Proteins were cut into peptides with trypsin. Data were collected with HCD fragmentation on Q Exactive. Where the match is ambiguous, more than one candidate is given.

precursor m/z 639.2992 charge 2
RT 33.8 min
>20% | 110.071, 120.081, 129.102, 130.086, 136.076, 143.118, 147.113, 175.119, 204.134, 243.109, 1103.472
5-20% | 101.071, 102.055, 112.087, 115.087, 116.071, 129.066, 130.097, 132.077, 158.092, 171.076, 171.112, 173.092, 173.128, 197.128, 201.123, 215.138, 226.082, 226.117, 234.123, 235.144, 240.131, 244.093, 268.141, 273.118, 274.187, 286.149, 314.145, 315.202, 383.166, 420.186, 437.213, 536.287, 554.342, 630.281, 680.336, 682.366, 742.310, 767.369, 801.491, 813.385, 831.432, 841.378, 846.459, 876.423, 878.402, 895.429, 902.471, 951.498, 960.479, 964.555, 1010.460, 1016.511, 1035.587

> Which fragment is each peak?
y1 +R = 175.119, y3 +FD = 437.213, y4 +V = 536.287, y6 +GS = 680.336, y7 +S = 767.369, y8 +Q = 895.429, y9 +D = 1010.460, b2 +(pyro)-QR = 268.141, b3 +D = 383.166, b7 = 742.310, b8 +V = 841.378, b10 +FD = 1103.472, y1-NH3 = 158.092, y2-NH3 = 273.118, y3-NH3 = 420.186, y8-NH3 = 878.402, a8 = 813.385, Q immonium = 101.071, R-NH3 immonium = 112.087, F immonium = 120.081

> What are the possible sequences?
(pyro)-QRDQSGSVFDR 99%

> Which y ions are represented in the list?
y1, y3, y4, y6, y7, y8 and y9.

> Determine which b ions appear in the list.
b2, b3, b7, b8 and b10.

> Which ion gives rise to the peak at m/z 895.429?
The ion y8 gives the peak at m/z 895.429; it corresponds to the last 8 residues (QSGSVFDR), charge 1+.

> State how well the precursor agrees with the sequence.
m/z (calc) = 639.2971; error = +3.3 ppm.